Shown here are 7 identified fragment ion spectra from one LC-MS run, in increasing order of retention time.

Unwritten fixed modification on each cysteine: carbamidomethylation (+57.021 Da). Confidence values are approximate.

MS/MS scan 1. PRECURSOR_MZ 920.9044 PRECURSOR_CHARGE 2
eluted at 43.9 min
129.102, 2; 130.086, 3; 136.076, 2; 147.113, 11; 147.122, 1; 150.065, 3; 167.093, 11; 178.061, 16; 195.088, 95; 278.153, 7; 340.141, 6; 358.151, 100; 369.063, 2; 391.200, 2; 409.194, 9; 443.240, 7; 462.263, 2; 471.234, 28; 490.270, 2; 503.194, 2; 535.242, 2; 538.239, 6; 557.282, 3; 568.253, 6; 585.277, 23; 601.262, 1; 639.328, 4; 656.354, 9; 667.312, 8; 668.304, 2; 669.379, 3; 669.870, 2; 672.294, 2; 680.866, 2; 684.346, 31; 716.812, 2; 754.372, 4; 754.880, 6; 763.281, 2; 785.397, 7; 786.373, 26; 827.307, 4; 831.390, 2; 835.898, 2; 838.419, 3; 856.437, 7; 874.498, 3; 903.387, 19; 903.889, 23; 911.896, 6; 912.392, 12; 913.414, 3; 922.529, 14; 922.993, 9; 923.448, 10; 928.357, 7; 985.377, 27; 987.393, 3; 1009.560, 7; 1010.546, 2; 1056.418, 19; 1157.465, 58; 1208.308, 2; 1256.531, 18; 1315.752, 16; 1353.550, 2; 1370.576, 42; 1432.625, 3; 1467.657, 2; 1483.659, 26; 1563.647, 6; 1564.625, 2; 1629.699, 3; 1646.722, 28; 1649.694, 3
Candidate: GHYLNVTAGTCEEMMK (high)
Calculated monoisotopic mass: 1839.7954 Da
Backbone bonds with an ion: 13 of 15
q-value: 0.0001
Peak annotations:
mz,ion
147.113,y(1)+
278.153,y(2)+
409.194,y(3)+
538.239,y(4)+
827.307,y(6)+
928.357,y(7)+
985.377,y(8)+
1056.418,y(9)+
1157.465,y(10)+
1256.531,y(11)+
1370.576,y(12)+
1483.659,y(13)+
1646.722,y(14)+
195.088,b(2)+
358.151,b(3)+
471.234,b(4)+
585.277,b(5)+
684.346,b(6)+
785.397,b(7)+
856.437,b(8)+
1432.625,b(13)+
716.812,b(13)++
1563.647,b(14)+
129.102,y(1)-H2O+
130.086,y(1)-NH3+
1353.550,y(12)-NH3+
1629.699,y(14)-NH3+
340.141,b(3)-H2O+
568.253,b(5)-NH3+
838.419,b(8)-H2O+
167.093,a(2)+
443.240,a(4)+
557.282,a(5)+
656.354,a(6)+
911.896,prec-H2O++
912.392,prec-NH3++
391.200,internal YLN
136.076,Imm-Y

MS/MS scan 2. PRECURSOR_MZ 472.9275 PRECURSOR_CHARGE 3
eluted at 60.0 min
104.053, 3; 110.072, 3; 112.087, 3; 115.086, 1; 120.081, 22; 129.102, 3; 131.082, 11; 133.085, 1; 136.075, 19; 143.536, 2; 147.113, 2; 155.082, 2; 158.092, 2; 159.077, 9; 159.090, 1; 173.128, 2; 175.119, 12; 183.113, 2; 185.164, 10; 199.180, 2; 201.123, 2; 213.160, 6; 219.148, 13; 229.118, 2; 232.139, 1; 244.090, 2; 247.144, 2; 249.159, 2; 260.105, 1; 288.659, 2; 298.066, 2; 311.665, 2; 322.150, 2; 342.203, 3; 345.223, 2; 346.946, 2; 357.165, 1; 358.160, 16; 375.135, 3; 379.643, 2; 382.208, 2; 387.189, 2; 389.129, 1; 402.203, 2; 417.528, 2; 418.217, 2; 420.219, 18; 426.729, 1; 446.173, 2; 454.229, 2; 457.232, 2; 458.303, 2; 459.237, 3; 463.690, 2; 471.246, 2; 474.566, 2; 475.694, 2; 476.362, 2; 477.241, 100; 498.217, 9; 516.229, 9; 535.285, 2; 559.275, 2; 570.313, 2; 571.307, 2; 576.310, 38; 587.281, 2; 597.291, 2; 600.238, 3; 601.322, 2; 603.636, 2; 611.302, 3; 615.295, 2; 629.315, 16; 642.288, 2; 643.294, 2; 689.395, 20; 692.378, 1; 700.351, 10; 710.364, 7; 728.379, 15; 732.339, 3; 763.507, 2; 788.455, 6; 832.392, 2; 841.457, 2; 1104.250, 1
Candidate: SALDEIVLVGGSTR (high)
Calculated monoisotopic mass: 1415.7620 Da
Backbone bonds with an ion: 9 of 13
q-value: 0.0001
Peak annotations:
mz,ion
175.119,y(1)+
420.219,y(4)+
477.241,y(5)+
576.310,y(6)+
288.659,y(6)++
689.395,y(7)+
788.455,y(8)+
159.077,b(2)+
387.189,b(4)+
516.229,b(5)+
629.315,b(6)+
728.379,b(7)+
841.457,b(8)+
158.092,y(1)-NH3+
402.203,y(4)-H2O+
459.237,y(5)-H2O+
559.275,y(6)-NH3+
498.217,b(5)-H2O+
611.302,b(6)-H2O+
710.364,b(7)-H2O+
131.082,a(2)+
601.322,a(6)+
185.164,internal IV-CO
201.123,internal LD-CO
213.160,internal IV
229.118,internal LD
342.203,internal EIV
358.160,internal LDE
457.232,internal DEIV
471.246,internal LDEI
112.087,Imm-R-NH3

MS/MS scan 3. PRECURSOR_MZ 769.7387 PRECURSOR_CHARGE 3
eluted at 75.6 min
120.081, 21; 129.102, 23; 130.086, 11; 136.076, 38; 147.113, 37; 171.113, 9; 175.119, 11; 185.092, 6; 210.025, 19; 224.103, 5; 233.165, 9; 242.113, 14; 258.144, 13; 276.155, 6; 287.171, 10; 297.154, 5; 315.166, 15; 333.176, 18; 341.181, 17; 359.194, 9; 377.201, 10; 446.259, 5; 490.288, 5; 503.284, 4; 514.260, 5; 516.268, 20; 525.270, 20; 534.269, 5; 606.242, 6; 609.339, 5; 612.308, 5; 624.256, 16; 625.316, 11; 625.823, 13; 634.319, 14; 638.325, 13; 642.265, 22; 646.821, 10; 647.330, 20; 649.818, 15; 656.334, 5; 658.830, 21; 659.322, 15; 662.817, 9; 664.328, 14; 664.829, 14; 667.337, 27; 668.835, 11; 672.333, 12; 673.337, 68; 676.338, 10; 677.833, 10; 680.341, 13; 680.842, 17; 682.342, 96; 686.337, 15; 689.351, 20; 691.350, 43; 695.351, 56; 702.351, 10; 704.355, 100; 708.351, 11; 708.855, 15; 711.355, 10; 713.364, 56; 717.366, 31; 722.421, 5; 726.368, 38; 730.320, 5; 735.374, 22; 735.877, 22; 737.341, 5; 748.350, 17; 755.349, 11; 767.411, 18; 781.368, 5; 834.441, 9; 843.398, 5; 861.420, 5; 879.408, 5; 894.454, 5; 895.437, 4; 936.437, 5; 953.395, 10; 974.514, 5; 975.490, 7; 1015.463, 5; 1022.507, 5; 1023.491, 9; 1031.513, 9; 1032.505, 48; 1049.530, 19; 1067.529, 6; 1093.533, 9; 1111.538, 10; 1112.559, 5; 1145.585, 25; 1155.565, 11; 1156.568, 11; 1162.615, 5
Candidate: LLGHNGEINTLLGNINWMAAR (fairly high)
Calculated monoisotopic mass: 2306.1954 Da
Backbone bonds with an ion: 9 of 20
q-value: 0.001
Peak annotations:
mz,ion
175.119,y(1)+
634.319,y(5)+
748.350,y(6)+
975.490,y(8)+
1032.505,y(9)+
1145.585,y(10)+
834.441,b(8)+
1049.530,b(10)+
525.270,b(10)++
1162.615,b(11)+
1031.513,b(19)++
1015.463,y(9)-NH3+
516.268,b(10)-H2O++
1022.507,b(19)-H2O++

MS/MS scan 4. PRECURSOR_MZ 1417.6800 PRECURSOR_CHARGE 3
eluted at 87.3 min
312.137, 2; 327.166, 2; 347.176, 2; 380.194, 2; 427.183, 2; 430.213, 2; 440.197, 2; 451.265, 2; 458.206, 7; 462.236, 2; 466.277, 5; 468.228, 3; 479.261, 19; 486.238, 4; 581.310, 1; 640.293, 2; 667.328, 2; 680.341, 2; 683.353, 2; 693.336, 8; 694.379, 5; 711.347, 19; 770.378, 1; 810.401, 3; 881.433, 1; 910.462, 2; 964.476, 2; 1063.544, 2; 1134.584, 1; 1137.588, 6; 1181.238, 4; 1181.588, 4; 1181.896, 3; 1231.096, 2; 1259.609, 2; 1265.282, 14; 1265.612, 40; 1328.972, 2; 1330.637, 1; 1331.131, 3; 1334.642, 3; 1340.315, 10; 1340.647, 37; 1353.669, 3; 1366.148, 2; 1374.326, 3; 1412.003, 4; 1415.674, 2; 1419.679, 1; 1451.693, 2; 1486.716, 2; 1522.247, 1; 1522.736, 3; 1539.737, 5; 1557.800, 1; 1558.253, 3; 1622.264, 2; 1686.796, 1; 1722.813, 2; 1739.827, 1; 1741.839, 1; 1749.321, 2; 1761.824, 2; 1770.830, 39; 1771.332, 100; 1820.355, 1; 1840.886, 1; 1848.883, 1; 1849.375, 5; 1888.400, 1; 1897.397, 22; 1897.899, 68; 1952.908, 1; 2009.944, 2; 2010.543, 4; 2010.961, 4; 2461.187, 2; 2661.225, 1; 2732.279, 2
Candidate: MTPQPGVPAEEAAAAVAAESSTGTWTTVWTDNLTDLDRYK (high)
Calculated monoisotopic mass: 4250.0114 Da
Backbone bonds with an ion: 21 of 39
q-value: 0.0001
Peak annotations:
mz,ion
466.277,y(3)+
581.310,y(4)+
694.379,y(5)+
910.462,y(7)+
1137.588,y(9)+
1353.669,y(11)+
1539.737,y(12)+
770.378,y(12)++
1739.827,y(14)+
1840.886,y(15)+
1330.637,y(23)++
1366.148,y(24)++
1415.674,y(25)++
1486.716,y(27)++
1522.247,y(28)++
1622.264,y(30)++
1686.796,y(31)++
1770.830,y(33)++
1820.355,y(34)++
1848.883,y(35)++
1897.397,y(36)++
2009.944,y(38)++
1340.315,y(38)+++
458.206,b(4)+
711.347,b(7)+
1522.736,y(12)-NH3+
1722.813,y(14)-NH3+
1761.824,y(33)-H2O++
1888.400,y(36)-H2O++
1952.908,y(37)-NH3++
312.137,b(3)-H2O+
440.197,b(4)-H2O+
693.336,b(7)-H2O+
430.213,a(4)+
683.353,a(7)+
1412.003,prec-NH3+++
327.166,internal TPQ
380.194,internal PQPG
427.183,internal PAEE
479.261,internal PQPGV
1331.131,y(23)++ isotope
1340.647,y(38)+++ isotope
1771.332,y(33)++ isotope
1849.375,y(35)++ isotope
1897.899,y(36)++ isotope

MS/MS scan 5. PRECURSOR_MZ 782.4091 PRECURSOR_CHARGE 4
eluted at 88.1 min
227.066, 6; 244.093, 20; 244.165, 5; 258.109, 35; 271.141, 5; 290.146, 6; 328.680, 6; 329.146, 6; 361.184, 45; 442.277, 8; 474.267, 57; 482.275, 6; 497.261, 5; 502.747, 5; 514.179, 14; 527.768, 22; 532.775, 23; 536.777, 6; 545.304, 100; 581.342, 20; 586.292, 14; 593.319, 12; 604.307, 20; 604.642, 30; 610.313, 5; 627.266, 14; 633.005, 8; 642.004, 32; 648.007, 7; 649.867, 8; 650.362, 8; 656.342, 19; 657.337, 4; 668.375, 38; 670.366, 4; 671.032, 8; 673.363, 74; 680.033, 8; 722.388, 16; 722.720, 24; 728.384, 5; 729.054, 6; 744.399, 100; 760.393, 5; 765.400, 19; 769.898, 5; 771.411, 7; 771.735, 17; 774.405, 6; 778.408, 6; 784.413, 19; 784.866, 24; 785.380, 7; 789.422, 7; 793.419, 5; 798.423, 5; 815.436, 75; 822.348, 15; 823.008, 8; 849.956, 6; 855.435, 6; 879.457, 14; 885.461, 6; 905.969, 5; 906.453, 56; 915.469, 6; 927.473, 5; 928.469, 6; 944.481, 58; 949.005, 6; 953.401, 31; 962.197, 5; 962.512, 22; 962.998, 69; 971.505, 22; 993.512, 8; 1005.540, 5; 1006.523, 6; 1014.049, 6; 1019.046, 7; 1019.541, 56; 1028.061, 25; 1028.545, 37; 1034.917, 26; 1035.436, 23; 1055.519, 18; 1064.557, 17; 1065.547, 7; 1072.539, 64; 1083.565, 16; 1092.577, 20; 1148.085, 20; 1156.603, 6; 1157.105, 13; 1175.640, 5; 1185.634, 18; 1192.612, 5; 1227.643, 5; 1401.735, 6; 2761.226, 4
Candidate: QDTGELLGAHIIGIHASDLIQEAAQAIADR (fairly high)
Calculated monoisotopic mass: 3125.6105 Da
Backbone bonds with an ion: 14 of 29
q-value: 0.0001
Peak annotations:
mz,ion
290.146,y(2)+
361.184,y(3)+
474.267,y(4)+
545.304,y(5)+
673.363,y(6)+
744.399,y(7)+
815.436,y(8)+
944.481,y(9)+
1072.539,y(10)+
536.777,y(10)++
1185.634,y(11)+
593.319,y(11)++
649.867,y(12)++
1157.105,y(22)++
244.093,b(2)+
778.408,b(15)++
610.313,b(18)+++
971.505,b(19)++
648.007,b(19)+++
1028.061,b(20)++
728.384,b(21)+++
1156.603,b(22)++
771.411,b(22)+++
1227.643,b(24)++
656.342,y(6)-NH3+
798.423,y(8)-NH3+
1055.519,y(10)-NH3+
527.768,y(10)-H2O++
227.066,b(2)-NH3+
514.179,b(5)-NH3+
627.266,b(6)-NH3+
502.747,b(10)-H2O++
1401.735,b(14)-NH3+
769.898,b(15)-NH3++
905.969,b(18)-H2O++
906.453,b(18)-NH3++
962.512,b(19)-H2O++
962.998,b(19)-NH3++
1019.046,b(20)-H2O++
1019.541,b(20)-NH3++
1083.565,b(21)-NH3++
1148.085,b(22)-NH3++
258.109,internal QE
271.141,internal AAQ
329.146,internal QEA

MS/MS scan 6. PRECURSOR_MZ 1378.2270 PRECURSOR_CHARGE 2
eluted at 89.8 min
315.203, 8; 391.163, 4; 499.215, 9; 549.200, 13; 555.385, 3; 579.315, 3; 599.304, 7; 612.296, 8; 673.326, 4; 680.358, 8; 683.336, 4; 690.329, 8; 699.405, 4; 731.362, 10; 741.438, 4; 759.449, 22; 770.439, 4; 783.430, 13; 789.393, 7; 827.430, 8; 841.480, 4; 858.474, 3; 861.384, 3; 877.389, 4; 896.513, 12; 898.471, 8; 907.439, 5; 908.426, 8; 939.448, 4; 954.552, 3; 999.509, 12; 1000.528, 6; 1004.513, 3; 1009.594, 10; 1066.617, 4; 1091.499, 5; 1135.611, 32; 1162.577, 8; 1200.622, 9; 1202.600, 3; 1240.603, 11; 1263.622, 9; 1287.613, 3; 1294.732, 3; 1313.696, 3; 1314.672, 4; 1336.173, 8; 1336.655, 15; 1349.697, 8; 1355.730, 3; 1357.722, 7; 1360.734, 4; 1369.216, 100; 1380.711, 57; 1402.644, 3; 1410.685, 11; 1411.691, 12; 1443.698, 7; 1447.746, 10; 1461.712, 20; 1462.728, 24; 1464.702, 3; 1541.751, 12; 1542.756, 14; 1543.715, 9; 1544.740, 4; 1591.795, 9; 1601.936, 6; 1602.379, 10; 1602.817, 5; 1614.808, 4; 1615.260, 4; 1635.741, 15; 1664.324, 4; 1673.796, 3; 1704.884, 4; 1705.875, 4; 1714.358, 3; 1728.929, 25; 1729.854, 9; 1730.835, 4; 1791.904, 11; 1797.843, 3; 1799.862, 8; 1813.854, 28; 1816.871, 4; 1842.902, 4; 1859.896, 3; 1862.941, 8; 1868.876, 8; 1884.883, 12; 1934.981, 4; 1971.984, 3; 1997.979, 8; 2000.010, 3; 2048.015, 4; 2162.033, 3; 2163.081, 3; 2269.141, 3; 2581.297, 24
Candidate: ELQDIIAILGLDELSEEDRLTVDR (fairly high)
Calculated monoisotopic mass: 2754.4287 Da
Backbone bonds with an ion: 10 of 23
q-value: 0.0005
Peak annotations:
mz,ion
759.449,y(6)+
1461.712,y(12)+
731.362,y(12)++
1135.611,y(20)++
1313.696,y(23)++
599.304,b(5)+
783.430,b(7)+
896.513,b(8)+
1009.594,b(9)+
1066.617,b(10)+
1294.732,b(12)+
2581.297,b(23)+
741.438,y(6)-H2O+
1314.672,y(11)-H2O+
1443.698,y(12)-H2O+
1729.854,y(15)-NH3+
1842.902,y(16)-NH3+
1369.216,prec-H2O++
1462.728,y(12)+ isotope

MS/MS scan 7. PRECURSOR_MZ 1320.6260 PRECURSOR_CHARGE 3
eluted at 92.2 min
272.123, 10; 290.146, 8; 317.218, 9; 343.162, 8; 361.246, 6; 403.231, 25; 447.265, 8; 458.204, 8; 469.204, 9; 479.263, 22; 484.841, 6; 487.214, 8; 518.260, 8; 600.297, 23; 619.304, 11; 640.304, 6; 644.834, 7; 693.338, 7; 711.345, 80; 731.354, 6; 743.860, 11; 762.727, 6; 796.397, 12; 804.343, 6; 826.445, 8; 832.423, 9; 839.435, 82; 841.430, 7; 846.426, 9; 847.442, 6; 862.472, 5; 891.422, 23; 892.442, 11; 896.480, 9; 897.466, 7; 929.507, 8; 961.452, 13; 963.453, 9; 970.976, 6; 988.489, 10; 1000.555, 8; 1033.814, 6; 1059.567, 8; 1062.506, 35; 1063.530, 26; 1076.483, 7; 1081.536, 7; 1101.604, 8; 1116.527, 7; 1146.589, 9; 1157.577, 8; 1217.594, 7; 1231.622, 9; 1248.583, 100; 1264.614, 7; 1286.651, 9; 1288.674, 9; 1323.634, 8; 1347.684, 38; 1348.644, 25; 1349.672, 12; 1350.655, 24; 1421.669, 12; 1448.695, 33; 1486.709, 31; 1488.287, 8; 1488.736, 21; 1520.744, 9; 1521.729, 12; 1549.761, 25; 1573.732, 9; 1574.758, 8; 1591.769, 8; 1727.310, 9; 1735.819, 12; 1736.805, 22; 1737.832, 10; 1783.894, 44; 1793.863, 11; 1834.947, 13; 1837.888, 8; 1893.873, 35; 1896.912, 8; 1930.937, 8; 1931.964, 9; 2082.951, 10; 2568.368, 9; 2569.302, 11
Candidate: MTPQPGVPAEEAAAAVAAESSTGTWTTVWTDNLTDLDR (fairly high)
Calculated monoisotopic mass: 3958.8531 Da
Backbone bonds with an ion: 18 of 37
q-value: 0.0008
Peak annotations:
mz,ion
290.146,y(2)+
403.231,y(3)+
518.260,y(4)+
619.304,y(5)+
846.426,y(7)+
961.452,y(8)+
1062.506,y(9)+
1248.583,y(10)+
1448.695,y(12)+
1549.761,y(13)+
1735.819,y(14)+
1893.873,y(16)+
458.204,b(4)+
711.345,b(7)+
1350.655,b(14)+
1421.669,b(15)+
1520.744,b(16)+
1591.769,b(17)+
1076.483,y(19)-NH3++
693.338,b(7)-H2O+
1574.758,b(17)-NH3+
272.123,internal EAA
343.162,internal DNL
479.263,internal PQPGV

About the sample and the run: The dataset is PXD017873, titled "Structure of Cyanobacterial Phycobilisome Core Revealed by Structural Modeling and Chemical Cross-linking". The sample analysed here came from Synechocystis sp. PCC 6803 substr. GT-S. The study aims to model the structure of the cyanobacterial phycobilisome core and its coupling to the photosystems. Isolated phycobilisome core preparations were cross-linked with an isotope-coded cross-linker, and the cross-links were identified by mass spectrometry. The cross-link restraints were combined with homology modeling. Recorded for this sample: treatment: BS3 chemical cross-linking. Digestion enzyme: trypsin. Data acquired on Q Exactive HF.